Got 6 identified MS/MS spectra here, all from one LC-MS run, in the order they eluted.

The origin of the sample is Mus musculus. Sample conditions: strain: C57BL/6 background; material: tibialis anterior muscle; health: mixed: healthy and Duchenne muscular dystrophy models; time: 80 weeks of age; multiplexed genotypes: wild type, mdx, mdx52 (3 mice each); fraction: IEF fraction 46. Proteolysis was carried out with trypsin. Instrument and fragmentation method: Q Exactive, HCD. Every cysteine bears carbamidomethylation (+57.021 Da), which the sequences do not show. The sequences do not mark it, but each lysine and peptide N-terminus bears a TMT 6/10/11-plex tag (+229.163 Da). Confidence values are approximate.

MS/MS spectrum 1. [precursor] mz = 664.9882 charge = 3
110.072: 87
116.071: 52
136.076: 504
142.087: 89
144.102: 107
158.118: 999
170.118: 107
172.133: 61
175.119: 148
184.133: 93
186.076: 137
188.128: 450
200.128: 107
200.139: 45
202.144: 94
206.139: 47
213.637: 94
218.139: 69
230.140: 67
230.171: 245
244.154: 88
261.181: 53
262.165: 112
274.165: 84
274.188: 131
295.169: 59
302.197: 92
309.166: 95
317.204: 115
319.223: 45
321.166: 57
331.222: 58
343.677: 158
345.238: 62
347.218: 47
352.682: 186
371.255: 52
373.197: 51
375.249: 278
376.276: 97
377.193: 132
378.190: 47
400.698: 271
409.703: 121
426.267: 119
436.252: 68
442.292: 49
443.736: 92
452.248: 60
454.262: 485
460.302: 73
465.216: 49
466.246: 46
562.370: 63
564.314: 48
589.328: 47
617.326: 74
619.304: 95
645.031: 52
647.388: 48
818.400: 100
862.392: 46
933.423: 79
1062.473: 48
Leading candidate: SHYSNIEANESEEVR (secure)
Neutral mass: 1991.943 Da
Labelled peaks: 110.07: immonium H, 136.08: immonium Y, 175.12: y1, 230.17: whole tag, 274.19: y2, 309.17: b3^2+, 317.20: b1, 343.68: b4-H2O^2+, 352.68: b4^2+, 400.70: b5-H2O^2+, 409.70: b5^2+, 426.27: a2, 436.25: b2-H2O, 454.26: b2, 466.25: b6^2+, 589.33: a3, 617.33: b3, 619.30: y5, 818.40: b5, 862.39: y7, 933.42: y8, 1062.47: y9

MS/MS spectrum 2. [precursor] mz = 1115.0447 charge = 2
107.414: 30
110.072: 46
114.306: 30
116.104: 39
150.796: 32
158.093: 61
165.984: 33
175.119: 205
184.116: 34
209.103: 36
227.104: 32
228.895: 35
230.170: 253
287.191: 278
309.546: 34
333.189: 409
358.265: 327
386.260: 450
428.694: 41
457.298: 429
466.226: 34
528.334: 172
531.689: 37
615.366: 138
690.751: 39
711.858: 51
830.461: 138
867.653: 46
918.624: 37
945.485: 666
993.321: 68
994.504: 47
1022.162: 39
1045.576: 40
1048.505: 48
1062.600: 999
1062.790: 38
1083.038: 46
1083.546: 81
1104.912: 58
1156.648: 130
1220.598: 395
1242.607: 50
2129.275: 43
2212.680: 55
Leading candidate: GVAASTNDPEAAHAM[Oxidation]LDSAR (secure)
Neutral mass: 2228.075 Da
Labelled peaks: 110.07: immonium H, 158.09: y1-NH3, 175.12: y1, 209.10: internal AH, 227.10: internal PE, 230.17: whole tag, 287.19: b1, 333.19: y3, 358.27: a2, 386.26: b2, 457.30: b3, 528.33: b4, 615.37: b5, 830.46: b7, 945.49: b8, 994.50: y10-CH4SO, 1083.04: prec-CH4SO^2+, 1083.55: prec-CH4SO^2+ isotope, 1220.60: y12-CH4SO, 1242.61: b11

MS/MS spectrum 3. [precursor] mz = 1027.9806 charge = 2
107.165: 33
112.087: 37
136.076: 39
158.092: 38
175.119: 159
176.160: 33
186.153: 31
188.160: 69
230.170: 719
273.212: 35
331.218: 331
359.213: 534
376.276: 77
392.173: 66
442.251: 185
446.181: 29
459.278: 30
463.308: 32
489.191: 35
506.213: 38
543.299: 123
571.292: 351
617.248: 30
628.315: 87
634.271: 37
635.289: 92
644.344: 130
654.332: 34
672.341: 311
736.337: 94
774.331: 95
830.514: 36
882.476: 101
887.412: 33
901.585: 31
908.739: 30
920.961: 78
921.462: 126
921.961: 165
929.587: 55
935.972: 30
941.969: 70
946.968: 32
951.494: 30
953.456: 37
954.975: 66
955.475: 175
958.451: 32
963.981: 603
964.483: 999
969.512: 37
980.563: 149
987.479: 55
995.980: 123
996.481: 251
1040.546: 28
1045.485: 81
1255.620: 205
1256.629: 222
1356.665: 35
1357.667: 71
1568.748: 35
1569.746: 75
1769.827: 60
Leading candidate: EM[Oxidation]ETPLSALGM[Oxidation]QNGCR (probable)
Neutral mass: 2053.947 Da
Labelled peaks: 112.09: immonium R-NH3, 158.09: y1-NH3, 175.12: y1, 230.17: whole tag, 331.22: a1, 359.21: b1, 392.17: y3, 442.25: b2-CH4SO, 489.19: y4-NH3, 506.21: y4, 571.29: b3-CH4SO, 617.25: y5-NH3, 634.27: y5, 635.29: b3, 672.34: b4-CH4SO, 736.34: b4, 774.33: y7-CH4SO, 882.48: b6-CH4SO, 887.41: y8-CH4SO, 958.45: y9-CH4SO, 969.51: b7-CH4SO, 995.98: prec-CH4SO^2+, 996.48: prec-CH4SO^2+ isotope, 1040.55: b8-CH4SO, 1045.49: y10-CH4SO, 1255.62: y12-CH4SO, 1256.63: b10-H2O, 1356.67: y13-CH4SO

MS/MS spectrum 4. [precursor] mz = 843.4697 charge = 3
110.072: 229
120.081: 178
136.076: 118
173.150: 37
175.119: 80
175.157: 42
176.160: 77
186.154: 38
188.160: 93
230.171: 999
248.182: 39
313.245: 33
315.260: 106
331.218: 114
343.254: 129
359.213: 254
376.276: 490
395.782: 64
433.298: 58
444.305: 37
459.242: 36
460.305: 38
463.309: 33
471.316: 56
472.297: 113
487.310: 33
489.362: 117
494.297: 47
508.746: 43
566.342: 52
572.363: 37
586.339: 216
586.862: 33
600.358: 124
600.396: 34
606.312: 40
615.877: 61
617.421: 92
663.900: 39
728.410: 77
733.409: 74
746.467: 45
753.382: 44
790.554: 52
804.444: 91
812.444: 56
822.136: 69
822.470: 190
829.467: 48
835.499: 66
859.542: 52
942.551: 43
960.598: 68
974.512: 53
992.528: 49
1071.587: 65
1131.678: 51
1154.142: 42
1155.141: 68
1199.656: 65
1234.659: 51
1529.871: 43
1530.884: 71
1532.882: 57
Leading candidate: LQDFASTIEVM[Oxidation]EEGKK (secure)
Neutral mass: 2527.387 Da
Labelled peaks: 120.08: immonium F, 230.17: whole tag, 315.26: a1, 343.25: b1, 376.28: y1, 395.78: y3^2+, 460.31: y4^2+, 471.32: b2, 586.34: b3, 733.41: b4, 790.55: y3, 804.44: b5, 822.14: prec-CH4SO^3+, 822.47: prec-CH4SO^3+ isotope, 974.51: b7-H2O, 992.53: b7, 1131.68: y6-CH4SO, 1234.66: b9

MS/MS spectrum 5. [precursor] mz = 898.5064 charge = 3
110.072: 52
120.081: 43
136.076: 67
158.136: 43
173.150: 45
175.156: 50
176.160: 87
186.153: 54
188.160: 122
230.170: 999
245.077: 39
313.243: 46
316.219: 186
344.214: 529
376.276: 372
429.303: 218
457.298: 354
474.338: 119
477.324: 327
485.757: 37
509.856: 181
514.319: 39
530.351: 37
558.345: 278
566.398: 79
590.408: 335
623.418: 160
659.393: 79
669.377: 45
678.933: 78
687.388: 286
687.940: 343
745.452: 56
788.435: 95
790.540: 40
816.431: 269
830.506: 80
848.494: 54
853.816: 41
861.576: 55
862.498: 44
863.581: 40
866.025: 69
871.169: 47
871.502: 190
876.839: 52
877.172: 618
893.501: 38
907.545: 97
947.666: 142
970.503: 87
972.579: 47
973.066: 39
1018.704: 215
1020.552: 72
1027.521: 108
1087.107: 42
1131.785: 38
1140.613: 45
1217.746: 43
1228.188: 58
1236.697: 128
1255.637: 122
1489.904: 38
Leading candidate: NLTEEM[Oxidation]AGLDENIAKLTK (secure)
Neutral mass: 2692.497 Da
Labelled peaks: 230.17: whole tag, 245.08: internal DE, 316.22: a1, 344.21: b1, 376.28: y1, 429.30: a2, 457.30: b2, 474.34: y4^2+, 477.32: y2, 509.86: y5^2+, 530.35: a3, 558.35: b3, 566.40: y6^2+, 590.41: y3, 623.42: y7^2+, 659.39: a4, 669.38: b4-H2O, 678.93: y8-H2O^2+, 687.39: b4, 687.94: y8^2+, 745.45: y9^2+, 788.44: a5, 816.43: b5, 830.51: y11^2+, 866.03: y12^2+, 877.17: prec-CH4SO^3+, 947.67: y4, 970.50: b7-CH4SO, 1018.70: y5, 1027.52: b8-CH4SO, 1131.79: y6, 1140.61: b9-CH4SO, 1255.64: b10-CH4SO, 1489.90: y9

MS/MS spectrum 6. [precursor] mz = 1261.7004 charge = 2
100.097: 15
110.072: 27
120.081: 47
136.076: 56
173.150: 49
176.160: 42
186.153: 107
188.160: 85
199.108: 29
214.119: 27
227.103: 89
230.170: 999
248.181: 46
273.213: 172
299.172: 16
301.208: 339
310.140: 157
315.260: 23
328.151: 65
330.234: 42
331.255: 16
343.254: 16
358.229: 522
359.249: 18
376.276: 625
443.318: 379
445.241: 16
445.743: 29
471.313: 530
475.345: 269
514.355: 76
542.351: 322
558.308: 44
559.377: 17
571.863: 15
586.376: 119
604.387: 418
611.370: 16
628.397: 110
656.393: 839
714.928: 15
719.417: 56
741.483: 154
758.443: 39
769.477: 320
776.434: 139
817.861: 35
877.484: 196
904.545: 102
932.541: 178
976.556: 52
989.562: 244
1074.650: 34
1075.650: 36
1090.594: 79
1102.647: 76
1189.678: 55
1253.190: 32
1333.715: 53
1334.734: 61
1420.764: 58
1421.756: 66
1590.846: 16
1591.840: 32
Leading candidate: AGLANLYGISGSVNVTGDEVK (secure)
Neutral mass: 2521.386 Da
Labelled peaks: 136.08: immonium Y, 214.12: internal VN, 230.17: whole tag, 273.21: a1, 299.17: internal LAN, 301.21: b1, 330.23: a2, 358.23: b2, 359.25: y1-NH3, 376.28: y1, 443.32: a3, 471.31: b3, 475.35: y2, 514.36: a4, 542.35: b4, 586.38: y3-H2O, 604.39: y3, 628.40: a5, 656.39: b5, 719.42: y4, 741.48: a6, 769.48: b6, 776.43: y5, 877.48: y6, 904.55: a7, 932.54: b7, 976.56: y7, 989.56: b8, 1074.65: a9, 1075.65: a9 isotope, 1090.59: y8, 1102.65: b9, 1189.68: b10, 1253.19: prec-NH3^2+, 1590.85: y14